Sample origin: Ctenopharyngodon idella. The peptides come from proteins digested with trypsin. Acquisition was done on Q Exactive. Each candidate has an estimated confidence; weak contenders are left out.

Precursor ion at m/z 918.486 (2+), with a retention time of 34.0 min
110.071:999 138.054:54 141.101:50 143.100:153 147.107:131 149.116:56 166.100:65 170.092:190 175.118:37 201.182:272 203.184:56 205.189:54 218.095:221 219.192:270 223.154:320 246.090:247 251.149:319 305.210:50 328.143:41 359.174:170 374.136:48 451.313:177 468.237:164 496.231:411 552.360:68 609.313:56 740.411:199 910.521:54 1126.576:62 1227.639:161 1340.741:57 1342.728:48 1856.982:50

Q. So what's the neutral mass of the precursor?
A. 1834.957 Da, i.e. (m/z − 1.00728) × 2.

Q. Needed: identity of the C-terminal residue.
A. Residue: lysine (K).

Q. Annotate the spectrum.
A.
y_1 +K(+304.21)	451.313
y_2 +T	552.360
y_4 +GM	740.411
y_6 +GI	910.521
y_8 +DT	1126.576
y_9 +T	1227.639
y_10 +I	1340.741
b_2 +NM	246.090
b_3 +L	359.174
b_4 +H	496.231
b_5 +I	609.313
a_2	218.095
a_4	468.237
int. LH-CO	223.154
int. LH	251.149
imm H	110.071
cleaved tag	305.210

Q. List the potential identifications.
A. NMLHITDTGIGMTK(+304.21)
Assignment confidence: 99%

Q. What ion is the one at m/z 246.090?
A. It is b_2 at m/z 246.090: the first 2 residues (NM), charge 1+.

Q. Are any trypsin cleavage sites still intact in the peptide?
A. No missed cleavages.

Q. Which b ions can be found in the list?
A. b2, b3, b4 and b5.